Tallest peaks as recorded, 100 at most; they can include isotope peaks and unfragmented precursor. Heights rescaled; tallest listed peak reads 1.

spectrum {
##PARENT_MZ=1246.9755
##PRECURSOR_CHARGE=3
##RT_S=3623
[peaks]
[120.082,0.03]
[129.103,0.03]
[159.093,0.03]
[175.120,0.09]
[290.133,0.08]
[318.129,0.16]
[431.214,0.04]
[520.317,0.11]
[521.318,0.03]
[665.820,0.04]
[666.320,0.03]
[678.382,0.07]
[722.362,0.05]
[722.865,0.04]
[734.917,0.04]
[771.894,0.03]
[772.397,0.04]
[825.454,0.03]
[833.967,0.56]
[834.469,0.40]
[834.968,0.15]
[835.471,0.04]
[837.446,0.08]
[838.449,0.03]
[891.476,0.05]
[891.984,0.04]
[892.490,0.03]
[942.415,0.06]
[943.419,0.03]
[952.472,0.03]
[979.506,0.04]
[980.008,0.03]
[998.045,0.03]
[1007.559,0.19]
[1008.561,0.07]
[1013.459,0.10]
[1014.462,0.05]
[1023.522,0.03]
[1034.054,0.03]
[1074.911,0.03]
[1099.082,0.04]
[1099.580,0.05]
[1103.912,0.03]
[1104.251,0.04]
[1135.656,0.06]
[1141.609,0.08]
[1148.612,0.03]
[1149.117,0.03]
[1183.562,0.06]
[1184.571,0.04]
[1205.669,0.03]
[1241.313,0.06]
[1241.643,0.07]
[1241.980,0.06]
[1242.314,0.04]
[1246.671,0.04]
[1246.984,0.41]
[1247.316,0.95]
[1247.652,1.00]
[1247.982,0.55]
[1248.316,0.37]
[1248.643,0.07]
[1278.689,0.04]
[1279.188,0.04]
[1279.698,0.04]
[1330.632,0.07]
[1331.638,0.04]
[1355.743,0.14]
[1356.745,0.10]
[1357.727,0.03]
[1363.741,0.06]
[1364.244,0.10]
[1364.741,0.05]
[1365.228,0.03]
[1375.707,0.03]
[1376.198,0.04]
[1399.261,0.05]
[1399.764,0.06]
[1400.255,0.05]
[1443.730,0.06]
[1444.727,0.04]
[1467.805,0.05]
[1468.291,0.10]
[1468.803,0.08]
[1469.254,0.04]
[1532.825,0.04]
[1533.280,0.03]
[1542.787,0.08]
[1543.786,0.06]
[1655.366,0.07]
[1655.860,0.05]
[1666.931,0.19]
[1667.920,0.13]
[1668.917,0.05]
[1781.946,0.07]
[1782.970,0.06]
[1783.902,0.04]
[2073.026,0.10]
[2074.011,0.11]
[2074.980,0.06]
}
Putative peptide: MWISSAEHAGLFLVMANVDPTIGYKGITSFLVDR, 0.99
Modified residues: none | Backbone bonds with an ion: 18 of 33 | Protein: Short/branched chain specific acyl-CoA dehydrogenase, mitochondrial (ACADSB, P45954) | Location: 206-239 | Residues whose order the peaks leave open: M1-W2, S4-E7, G10-L11, M15-A16, N17-V18, P20-T21, G23-Y24, G26-I27, T28-D33
Peaks accounted for: 120.08 = Imm-F, 159.09 = Imm-W, 175.12 = y1, 290.13 = a2, 318.13 = b2, 431.21 = b3, 665.82 = b12^2, 666.32 = b12^2 iso1, 678.38 = y12^2, 722.36 = b13^2, 722.87 = b13^2 iso1, 734.92 = y13^2, 771.89 = b14^2, 772.40 = b14^2 iso1, 825.45 = y15-NH3^2, 833.97 = y15^2, 834.47 = y15^2 iso1, 834.97 = y15^2 iso2, 835.47 = y15^2 iso3, 837.45 = y7, 838.45 = y7 iso1, 891.48 = y16^2, 891.98 = y16^2 iso1, 892.49 = y16^2 iso2, 942.42 = b8, 943.42 = b8 iso1, 979.51 = b18^2, 980.01 = b18^2 iso1, 998.05 = y18^2, 1007.56 = y9, 1008.56 = y9 iso1, 1013.46 = b9, 1014.46 = b9 iso1, 1099.08 = y20^2, 1099.58 = y20^2 iso1, 1135.66 = y10, 1148.61 = y21^2, 1149.12 = y21^2 iso1, 1183.56 = b11, 1184.57 = b11 iso1, 1241.31 = p-NH3^3, 1241.64 = p-NH3^3 iso1, 1241.98 = p-NH3^3 iso2, 1242.31 = p-NH3^3 iso3, 1246.98 = p^3, 1247.32 = p^3 iso1, 1247.65 = p^3 iso2, 1247.98 = p^3 iso3, 1278.69 = y23^2, 1279.19 = y23^2 iso1, 1279.70 = y23^2 iso2, 1330.63 = b12, 1331.64 = b12 iso1, 1355.74 = y12, 1356.75 = y12 iso1, 1363.74 = y25^2, 1364.24 = y25^2 iso1, 1364.74 = y25^2 iso2, 1399.26 = y26^2, 1399.76 = y26^2 iso1, 1400.26 = y26^2 iso2, 1443.73 = b13, 1444.73 = b13 iso1, 1467.81 = y27^2, 1542.79 = b14, 1543.79 = b14 iso1, 1666.93 = y15, 1667.92 = y15 iso1, 1668.92 = y15 iso2, 1781.95 = y16, 2073.03 = b19

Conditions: Origin (species): Homo sapiens. The protein sample was treated with trypsin for digestion. Tandem mass spectra were obtained by HCD.